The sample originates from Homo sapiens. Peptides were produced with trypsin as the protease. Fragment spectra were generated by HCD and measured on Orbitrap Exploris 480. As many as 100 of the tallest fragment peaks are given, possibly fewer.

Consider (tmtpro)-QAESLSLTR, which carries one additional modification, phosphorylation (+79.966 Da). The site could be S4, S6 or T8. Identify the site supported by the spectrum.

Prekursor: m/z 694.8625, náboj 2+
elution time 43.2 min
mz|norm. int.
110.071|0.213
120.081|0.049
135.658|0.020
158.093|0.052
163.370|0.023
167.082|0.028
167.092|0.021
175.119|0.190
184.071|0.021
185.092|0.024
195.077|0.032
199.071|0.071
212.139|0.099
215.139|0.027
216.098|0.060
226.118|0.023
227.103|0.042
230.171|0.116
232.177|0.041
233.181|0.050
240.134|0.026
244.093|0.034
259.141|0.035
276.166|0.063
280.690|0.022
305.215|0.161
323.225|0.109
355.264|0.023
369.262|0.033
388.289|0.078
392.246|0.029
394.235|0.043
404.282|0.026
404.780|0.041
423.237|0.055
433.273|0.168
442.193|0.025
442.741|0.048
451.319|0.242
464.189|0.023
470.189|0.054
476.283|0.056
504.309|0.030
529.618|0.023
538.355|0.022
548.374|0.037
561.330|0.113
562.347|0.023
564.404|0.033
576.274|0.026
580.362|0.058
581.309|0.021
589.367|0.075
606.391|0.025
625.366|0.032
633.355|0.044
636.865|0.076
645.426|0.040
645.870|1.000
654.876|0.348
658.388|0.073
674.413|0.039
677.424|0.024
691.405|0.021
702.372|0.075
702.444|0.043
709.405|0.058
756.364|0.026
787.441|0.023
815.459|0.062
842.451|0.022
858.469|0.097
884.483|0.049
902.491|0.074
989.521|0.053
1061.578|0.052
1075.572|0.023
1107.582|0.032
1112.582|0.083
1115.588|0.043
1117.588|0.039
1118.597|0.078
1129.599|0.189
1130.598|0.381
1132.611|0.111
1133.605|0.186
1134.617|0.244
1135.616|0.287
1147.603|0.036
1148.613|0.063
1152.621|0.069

The ion evidence from y4 at 476.283 and y5 at 589.367 matches a modified S4 and not a modification on S6. S4 accounts for y2 at 276.166, y4 at 476.283 and y5 at 589.367, which T8 cannot do. Site assignment: S4 ((tmtpro)-QAES(ph)LSLTR).

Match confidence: 99%
Fragment annotation: y1 175.119; y2 276.166; y4 476.283; y5 589.367; y6 756.364; b1 433.273; b2 504.309; b3 633.355; y1-NH3 158.093; y2-NH3 259.141; y6-H3PO4 658.388; y8-H3PO4 858.469; b4-H3PO4 702.372; b5-H3PO4 815.459; b6-H3PO4 902.491; precursor-H3PO4 2+ 645.870; whole tag 305.215